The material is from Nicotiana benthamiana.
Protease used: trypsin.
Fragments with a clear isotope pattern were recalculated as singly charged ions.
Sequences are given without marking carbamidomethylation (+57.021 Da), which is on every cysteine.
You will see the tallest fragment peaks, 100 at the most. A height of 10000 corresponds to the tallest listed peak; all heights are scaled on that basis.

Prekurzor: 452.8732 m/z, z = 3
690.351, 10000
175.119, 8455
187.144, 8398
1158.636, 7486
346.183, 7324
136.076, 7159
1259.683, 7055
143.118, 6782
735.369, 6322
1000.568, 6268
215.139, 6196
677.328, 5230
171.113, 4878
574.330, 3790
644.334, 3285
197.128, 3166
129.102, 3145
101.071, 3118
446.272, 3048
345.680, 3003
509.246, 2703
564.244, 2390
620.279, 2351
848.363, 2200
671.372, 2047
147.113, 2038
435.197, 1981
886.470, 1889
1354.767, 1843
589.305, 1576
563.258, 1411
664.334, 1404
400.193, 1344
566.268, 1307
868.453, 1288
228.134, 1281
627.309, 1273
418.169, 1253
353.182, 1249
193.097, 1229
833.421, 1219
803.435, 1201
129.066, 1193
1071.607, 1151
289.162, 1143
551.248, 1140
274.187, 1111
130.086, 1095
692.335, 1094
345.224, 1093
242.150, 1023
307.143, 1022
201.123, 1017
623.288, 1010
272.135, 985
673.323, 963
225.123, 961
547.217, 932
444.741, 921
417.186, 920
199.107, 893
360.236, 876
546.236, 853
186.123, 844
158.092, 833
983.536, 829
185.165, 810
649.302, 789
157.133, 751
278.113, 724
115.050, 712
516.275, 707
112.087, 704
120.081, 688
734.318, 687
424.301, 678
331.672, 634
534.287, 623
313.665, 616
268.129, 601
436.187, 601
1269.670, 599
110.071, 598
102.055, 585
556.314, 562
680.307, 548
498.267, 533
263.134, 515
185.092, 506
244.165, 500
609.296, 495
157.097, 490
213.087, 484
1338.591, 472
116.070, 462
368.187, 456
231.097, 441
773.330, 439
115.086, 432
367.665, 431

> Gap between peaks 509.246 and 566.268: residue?
Peak-to-peak difference 57.022; matches glycine (G), residue mass 57.021.

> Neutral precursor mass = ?
1355.598 Da, from (m/z − 1.00728) × 3.

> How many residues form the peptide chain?
Number of residues: 15.

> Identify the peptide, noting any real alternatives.
- REGGYGGGGGYGGGR - confident

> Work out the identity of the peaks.
102.06 = imm. E, 112.09 = imm. R-17, 136.08 = imm. Y, 158.09 = y1-17, 175.12 = y1, 272.14 = y3-17, 278.11 = internal GGY, 289.16 = y3, 346.18 = y4, 367.67 = b8^2, 400.19 = b4, 509.25 = y5, 546.24 = b5-17, 563.26 = b5, 566.27 = y6, 620.28 = b6, 623.29 = y7, 680.31 = y8, 734.32 = b8, 773.33 = b9-18, 848.36 = b10

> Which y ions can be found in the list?
y1, y3, y4, y5, y6, y7 and y8.

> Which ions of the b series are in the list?
b4, b5, b6, b8 and b10.

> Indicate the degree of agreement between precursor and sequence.
Theoretical m/z = 452.8728, thus error = +0.8 ppm.